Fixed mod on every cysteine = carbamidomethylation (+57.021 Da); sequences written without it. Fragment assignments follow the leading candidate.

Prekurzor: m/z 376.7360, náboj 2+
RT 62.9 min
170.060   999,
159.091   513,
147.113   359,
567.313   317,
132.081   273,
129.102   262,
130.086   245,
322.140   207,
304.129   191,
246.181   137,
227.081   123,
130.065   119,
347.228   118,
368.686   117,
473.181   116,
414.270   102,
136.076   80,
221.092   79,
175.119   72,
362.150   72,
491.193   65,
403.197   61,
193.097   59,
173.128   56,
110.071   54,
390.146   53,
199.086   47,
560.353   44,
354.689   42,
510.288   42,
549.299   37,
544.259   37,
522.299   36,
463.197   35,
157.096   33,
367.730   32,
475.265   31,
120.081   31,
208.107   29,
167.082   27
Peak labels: 129.102 = y1-H2O, 130.086 = y1-NH3, 147.113 = y1, 208.107 = b2-H2O, 367.730 = p-H2O++, 414.270 = y4, 475.265 = b5-H2O
Candidate: QPLPGLK (confidence 90%)
Theoretical neutral mass: 751.4592 Da; Mass error: -2.4 ppm; Bonds covered: 2 of 6; Source protein: Utrophin (Utrn, E9Q6R7); Organism: Mus musculus; Residues whose order the peaks leave open: Q1-L3, P4-L6

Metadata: The sample was sourced from Mus musculus. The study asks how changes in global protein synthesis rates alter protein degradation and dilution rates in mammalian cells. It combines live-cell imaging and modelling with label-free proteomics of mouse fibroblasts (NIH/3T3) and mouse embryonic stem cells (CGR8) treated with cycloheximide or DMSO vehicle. Peptides were produced with trypsin as the protease. The mass spectrometer used was Orbitrap Exploris 480, with HCD as the fragmentation method.